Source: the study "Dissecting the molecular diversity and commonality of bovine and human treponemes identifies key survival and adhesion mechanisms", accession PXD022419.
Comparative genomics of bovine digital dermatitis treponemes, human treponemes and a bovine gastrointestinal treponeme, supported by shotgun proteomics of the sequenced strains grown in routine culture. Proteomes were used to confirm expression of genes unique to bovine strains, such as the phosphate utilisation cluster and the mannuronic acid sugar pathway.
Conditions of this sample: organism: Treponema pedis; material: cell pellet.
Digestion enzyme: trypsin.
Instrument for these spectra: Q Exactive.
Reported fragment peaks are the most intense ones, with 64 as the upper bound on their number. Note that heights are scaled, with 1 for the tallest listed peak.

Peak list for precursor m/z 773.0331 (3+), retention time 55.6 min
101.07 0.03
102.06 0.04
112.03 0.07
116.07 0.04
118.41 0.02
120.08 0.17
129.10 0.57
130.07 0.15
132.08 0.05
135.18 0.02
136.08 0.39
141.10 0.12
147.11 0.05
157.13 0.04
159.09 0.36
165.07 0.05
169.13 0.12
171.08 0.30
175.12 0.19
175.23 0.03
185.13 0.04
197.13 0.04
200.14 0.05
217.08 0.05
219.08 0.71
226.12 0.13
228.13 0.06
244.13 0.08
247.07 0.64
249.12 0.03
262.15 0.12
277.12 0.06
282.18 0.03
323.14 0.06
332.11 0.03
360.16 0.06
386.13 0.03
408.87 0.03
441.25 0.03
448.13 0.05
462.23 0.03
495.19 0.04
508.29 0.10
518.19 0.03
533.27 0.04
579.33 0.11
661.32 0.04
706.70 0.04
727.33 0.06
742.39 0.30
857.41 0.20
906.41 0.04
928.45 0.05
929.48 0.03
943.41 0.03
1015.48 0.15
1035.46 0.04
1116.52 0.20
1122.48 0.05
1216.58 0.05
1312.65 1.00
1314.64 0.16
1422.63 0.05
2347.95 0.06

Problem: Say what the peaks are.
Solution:
1312.65  y12+
219.08  a2+
247.07  b2+
136.08  immonium Y
159.09  immonium W
742.39  y6+
1116.52  y10+
857.41  y7+
175.12  y1+
1015.48  y9+
169.13  internal-PV-CO
579.33  y5+
508.29  y4+
244.13  internal-DK
360.16  b3+
217.08  internal-TD
928.45  y8+
197.13  internal-PV
518.19  internal-WTDD
332.11  internal-TDD

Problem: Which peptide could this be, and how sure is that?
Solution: {"DMIWTDDKPVTSADYAYGIR": 0.99}

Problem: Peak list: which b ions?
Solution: b2 and b3.

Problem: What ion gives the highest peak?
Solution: That's y12+ at m/z 1312.65, in other words the last 12 residues (PVTSADYAYGIR), charge 1+.

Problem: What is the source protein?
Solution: Oligopeptide ABC transporter substrate-bindingprotein (TPE_2092, S6A4N0, Treponema pedis), residues 99 to 118.

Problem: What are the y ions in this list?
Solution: y1, y4, y5, y6, y7, y8, y9, y10 and y12.